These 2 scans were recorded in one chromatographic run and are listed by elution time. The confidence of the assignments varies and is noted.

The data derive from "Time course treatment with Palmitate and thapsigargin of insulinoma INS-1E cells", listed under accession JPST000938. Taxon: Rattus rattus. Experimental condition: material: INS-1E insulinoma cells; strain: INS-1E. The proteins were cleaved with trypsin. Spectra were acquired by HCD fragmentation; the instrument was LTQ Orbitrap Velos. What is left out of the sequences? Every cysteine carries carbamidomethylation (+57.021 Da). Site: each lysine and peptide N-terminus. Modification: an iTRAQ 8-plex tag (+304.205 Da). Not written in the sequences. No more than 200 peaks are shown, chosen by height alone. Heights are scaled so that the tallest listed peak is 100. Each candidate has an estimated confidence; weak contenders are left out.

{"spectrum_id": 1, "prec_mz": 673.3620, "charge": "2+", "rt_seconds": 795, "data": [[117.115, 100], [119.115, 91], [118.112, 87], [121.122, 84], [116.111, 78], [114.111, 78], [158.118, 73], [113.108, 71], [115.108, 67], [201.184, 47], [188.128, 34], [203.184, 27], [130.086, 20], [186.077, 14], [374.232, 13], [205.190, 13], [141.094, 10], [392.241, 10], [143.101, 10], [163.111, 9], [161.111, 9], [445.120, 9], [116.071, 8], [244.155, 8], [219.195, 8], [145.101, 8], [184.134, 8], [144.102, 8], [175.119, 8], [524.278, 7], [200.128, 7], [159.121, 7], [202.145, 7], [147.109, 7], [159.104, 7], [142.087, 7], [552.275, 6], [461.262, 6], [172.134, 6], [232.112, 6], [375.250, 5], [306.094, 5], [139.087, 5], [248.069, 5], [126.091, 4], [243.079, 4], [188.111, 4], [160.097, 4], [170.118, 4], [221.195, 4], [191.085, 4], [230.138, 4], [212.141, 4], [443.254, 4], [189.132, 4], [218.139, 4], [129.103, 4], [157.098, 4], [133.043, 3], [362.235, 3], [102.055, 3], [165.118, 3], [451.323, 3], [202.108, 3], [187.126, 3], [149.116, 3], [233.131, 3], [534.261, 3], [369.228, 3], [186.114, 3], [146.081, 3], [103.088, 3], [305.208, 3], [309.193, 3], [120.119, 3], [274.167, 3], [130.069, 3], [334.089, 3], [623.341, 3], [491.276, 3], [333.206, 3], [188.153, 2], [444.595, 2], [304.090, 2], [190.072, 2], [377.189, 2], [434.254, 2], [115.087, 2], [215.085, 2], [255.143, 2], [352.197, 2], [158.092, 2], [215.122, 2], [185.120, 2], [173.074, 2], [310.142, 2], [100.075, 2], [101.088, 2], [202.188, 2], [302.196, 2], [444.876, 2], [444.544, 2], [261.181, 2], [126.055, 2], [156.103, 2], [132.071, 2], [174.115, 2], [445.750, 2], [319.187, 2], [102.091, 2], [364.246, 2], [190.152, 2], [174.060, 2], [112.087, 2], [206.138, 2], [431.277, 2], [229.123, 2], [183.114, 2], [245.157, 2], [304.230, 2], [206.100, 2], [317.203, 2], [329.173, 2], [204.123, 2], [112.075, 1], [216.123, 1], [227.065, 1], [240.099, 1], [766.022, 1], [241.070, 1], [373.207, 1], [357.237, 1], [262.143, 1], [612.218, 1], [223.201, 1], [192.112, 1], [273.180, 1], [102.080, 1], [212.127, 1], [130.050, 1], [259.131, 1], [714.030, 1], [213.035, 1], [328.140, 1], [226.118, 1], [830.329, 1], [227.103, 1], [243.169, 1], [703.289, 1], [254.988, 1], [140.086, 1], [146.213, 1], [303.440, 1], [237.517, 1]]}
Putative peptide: no peptide assigned

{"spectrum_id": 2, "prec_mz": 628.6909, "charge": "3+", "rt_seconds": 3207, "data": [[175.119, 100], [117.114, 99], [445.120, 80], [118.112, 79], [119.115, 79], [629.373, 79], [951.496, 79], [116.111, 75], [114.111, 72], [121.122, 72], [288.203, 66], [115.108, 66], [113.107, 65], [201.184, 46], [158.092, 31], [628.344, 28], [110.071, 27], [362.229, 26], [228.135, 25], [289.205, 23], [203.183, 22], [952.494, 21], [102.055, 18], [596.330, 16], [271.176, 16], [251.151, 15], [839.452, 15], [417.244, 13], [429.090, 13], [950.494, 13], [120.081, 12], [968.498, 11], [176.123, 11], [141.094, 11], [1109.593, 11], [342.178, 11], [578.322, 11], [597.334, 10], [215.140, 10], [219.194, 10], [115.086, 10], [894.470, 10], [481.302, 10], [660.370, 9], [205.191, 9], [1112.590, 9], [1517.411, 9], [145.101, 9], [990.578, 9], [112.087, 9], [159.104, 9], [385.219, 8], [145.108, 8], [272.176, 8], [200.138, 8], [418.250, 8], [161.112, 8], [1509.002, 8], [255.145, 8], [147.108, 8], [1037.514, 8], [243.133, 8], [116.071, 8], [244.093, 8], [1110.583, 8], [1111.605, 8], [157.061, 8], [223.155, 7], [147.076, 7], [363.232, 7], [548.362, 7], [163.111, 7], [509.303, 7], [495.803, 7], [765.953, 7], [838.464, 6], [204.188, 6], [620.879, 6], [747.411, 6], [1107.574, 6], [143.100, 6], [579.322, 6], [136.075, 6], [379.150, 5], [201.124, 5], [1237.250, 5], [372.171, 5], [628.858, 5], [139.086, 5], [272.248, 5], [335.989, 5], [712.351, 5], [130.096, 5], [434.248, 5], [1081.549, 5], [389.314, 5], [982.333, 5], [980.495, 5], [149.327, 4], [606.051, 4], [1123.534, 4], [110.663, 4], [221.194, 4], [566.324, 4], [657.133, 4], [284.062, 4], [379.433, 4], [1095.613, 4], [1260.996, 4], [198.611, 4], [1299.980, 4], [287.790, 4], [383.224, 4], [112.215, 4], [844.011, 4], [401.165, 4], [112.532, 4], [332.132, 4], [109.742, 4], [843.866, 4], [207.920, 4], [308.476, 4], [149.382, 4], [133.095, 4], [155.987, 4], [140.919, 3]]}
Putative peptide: unknown